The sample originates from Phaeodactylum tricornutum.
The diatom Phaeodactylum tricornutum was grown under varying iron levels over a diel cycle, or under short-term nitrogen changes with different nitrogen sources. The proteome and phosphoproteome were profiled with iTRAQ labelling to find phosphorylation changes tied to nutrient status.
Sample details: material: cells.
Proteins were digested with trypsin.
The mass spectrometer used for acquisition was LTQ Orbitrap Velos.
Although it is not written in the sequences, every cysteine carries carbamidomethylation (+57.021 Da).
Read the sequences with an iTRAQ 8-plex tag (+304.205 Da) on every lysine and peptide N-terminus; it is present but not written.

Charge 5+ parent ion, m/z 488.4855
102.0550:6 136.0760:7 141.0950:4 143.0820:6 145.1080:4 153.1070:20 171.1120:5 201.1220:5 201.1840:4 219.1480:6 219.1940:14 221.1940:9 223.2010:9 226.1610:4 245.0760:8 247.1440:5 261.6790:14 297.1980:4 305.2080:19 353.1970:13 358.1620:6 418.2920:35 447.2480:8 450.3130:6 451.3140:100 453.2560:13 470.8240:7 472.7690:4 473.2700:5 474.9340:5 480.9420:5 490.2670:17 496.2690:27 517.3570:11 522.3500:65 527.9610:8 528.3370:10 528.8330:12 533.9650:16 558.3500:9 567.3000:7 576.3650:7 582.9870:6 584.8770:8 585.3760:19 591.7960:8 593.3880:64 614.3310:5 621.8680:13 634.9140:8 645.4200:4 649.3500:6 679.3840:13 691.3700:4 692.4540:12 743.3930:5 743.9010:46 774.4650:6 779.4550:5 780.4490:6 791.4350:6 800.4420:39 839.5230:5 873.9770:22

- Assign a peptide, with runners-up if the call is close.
  * LASM[+15.9949]SKDELFVAAK - 0.99

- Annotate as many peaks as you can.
  451.3140 = y1; 226.1610 = y1++; 522.3500 = y2; 261.6790 = y2++; 593.3880 = y3; 297.1980 = y3++; 692.4540 = y4; 839.5230 = y5; 418.2920 = b1; 576.3650 = b3; 621.8680 = b6++; 679.3840 = b7++; 743.9010 = b8++; 800.4420 = b9++; 873.9770 = b10++; 558.3500 = b3-H2O; 791.4350 = b9-H2O++; 143.0820 = int AA; 171.1120 = int VA; 219.1480 = int FV-CO; 245.0760 = int DE; 247.1440 = int FV; 102.0550 = imm E; 305.2080 = tag ion

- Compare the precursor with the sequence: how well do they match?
  The theoretical m/z is 488.4876, which gives an error of -4.4 ppm.